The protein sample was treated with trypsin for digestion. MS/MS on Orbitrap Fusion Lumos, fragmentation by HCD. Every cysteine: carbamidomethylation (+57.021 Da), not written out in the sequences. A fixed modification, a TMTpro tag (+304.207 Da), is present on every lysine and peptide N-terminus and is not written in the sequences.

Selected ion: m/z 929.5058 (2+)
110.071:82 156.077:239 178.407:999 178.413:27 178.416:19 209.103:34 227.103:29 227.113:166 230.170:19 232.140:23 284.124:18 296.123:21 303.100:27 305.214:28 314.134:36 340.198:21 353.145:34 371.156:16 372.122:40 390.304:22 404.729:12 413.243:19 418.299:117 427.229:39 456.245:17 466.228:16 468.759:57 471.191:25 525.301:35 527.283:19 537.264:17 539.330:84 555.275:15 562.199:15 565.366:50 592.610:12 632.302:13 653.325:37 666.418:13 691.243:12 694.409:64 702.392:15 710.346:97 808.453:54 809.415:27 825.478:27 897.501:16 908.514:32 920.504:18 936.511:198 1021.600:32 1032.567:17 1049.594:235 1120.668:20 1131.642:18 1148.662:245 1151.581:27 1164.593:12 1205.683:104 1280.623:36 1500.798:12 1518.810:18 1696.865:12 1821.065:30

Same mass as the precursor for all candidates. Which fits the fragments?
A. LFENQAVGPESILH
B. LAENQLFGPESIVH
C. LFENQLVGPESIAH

Select C (LFENQLVGPESIAH).

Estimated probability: 99%
Annotated peaks: {"H immonium": 110.07, "y1": 156.08, "y2-H2O": 209.10, "int PE": 227.10, "y2": 227.11, "int GPE": 284.12, "int PES-H2O": 296.12, "cleaved tag": 305.21, "int PES": 314.13, "y3": 340.20, "int GPES": 371.16, "a1": 390.30, "b1": 418.30, "y4": 427.23, "b2": 565.37, "y6": 653.33, "a3": 666.42, "b3": 694.41, "y7": 710.35, "b4": 808.45, "y8": 809.42, "a5": 908.51, "p-H2O 2+": 920.50, "b5": 936.51, "a6": 1021.60, "b6-NH3": 1032.57, "b6": 1049.59, "a7": 1120.67, "b7-NH3": 1131.64, "b7": 1148.66, "y11": 1164.59, "b8": 1205.68, "b11-H2O": 1500.80, "b11": 1518.81}